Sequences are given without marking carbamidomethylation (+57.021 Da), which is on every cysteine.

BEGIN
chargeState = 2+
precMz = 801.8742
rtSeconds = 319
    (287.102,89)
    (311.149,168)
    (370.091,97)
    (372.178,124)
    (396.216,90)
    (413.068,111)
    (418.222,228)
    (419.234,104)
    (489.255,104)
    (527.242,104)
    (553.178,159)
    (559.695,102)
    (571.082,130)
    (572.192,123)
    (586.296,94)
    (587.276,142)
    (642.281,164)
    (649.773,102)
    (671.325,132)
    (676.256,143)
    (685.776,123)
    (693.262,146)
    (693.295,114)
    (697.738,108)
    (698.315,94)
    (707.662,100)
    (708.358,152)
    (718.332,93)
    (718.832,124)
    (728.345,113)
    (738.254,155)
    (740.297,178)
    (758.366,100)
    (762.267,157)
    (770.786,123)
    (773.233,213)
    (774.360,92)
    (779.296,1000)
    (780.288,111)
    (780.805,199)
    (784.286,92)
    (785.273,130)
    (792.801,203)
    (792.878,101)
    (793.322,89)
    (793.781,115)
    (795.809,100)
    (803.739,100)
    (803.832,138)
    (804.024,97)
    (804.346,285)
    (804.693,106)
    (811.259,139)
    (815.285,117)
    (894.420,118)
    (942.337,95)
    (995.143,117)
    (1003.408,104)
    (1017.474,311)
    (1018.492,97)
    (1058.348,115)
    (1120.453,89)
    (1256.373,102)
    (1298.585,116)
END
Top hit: PASDSKPGSSEAAPSSK
Reliability: possible
Observed mass: 1601.734 Da
Fragment ions: y4 at 418.222, y11 at 1017.474, y7-H2O at 671.325, y8-H2O at 758.366, prec-H2O²⁺ at 792.878

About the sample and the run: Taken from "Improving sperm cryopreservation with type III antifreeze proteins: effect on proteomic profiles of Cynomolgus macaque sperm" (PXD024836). The sample: organism: Macaca fascicularis; material: sperm. The digestion used trypsin. The mass spectrometer used for acquisition was timsTOF Pro.